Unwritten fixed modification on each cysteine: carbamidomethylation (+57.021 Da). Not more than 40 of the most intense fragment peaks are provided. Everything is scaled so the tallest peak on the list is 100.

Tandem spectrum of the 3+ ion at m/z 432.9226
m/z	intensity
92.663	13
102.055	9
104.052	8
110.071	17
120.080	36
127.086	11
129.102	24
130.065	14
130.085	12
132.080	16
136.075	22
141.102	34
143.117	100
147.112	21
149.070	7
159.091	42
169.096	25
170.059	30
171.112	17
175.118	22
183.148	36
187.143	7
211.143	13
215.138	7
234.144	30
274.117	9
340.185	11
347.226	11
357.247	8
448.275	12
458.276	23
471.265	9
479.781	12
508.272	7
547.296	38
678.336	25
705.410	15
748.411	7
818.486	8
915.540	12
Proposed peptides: unassigned

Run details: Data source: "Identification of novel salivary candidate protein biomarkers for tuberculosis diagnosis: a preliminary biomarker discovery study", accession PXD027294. The sample comes from Homo sapiens. Conditions of this sample: material: saliva. The enzyme used for digestion was trypsin. Precursors were fragmented using HCD; instrument: Q Exactive.